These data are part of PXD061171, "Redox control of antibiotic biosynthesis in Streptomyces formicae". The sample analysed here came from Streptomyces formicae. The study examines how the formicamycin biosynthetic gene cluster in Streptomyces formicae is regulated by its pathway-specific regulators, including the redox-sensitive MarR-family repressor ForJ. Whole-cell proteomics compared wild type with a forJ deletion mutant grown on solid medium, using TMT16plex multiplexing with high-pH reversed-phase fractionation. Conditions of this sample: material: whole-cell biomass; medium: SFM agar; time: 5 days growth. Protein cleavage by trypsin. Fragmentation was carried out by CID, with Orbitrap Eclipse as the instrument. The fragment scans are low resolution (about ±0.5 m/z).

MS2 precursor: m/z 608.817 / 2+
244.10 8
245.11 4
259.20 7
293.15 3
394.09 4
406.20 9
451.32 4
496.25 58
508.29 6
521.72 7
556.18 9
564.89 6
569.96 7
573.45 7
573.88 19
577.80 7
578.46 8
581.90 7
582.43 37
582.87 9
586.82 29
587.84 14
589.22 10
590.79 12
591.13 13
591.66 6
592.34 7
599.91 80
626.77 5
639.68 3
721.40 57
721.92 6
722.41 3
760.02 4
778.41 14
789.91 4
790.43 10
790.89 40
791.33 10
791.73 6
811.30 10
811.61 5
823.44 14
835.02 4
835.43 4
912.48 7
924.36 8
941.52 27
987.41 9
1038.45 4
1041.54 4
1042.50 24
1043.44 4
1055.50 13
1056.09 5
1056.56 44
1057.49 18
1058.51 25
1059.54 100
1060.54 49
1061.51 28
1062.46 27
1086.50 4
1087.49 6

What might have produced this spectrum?
1. (tmtpro)-TWEGYTR (confidence 99%)

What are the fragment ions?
[(496.25, "y4"), (811.30, "y6"), (592.34, "b2"), (721.40, "b3"), (778.41, "b4"), (941.52, "b5"), (1042.50, "b6"), (259.20, "y2-NH3"), (406.20, "b1 or y6++"), (599.91, "parent-H2O++"), (1043.44, "b6 iso1")]

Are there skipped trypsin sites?
None.

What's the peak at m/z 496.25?
m/z 496.25 = y4; the last 4 residues (GYTR), charge 1+.

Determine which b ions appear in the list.
b2, b3, b4, b5 and b6.

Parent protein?
Membrane protein (KY5_4519, A0A291QDG0), residues 88 to 94.